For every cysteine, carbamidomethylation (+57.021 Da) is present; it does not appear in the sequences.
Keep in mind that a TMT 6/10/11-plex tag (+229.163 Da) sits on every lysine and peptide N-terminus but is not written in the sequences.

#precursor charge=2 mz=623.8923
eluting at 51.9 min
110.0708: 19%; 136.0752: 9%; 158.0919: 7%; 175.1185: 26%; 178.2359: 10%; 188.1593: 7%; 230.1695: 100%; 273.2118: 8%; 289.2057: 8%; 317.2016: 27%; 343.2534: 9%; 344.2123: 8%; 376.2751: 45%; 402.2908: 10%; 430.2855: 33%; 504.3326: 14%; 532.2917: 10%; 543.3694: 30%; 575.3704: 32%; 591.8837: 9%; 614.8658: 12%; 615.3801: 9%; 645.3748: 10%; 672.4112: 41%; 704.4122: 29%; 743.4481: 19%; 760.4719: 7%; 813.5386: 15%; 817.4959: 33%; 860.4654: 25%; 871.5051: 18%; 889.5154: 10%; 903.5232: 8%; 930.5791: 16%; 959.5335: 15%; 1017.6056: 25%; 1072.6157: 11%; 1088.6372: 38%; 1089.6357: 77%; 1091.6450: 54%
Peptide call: SLLEAQK
Reliability: 85%
Lower-ranked matches: SILEAQK (confidence 10%)
Mods: only the fixed ones
Elemental formula: C50[13C]8H101N11[15N]2O16
Precursor error: +0.2 ppm
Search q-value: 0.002
Precursor neutral mass: 1245.770 Da
Marked peaks (top candidate): 376.2751: y1, 504.3326: y2, 575.3704: y3, 704.4122: y4, 817.4959: y5, 930.5791: y6, 317.2016: b1, 430.2855: b2, 543.3694: b3, 672.4112: b4, 743.4481: b5, 871.5051: b6, 289.2057: a1, 402.2908: a2, 615.3801: precursor-NH3^2+, 230.1695: tag ion

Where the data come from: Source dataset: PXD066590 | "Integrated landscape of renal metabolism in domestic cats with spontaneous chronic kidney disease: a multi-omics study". The sample was obtained from Felis catus. Sample conditions: material: kidney cortex. Proteins were cut into peptides with trypsin. Acquisition was done on Orbitrap Fusion Lumos.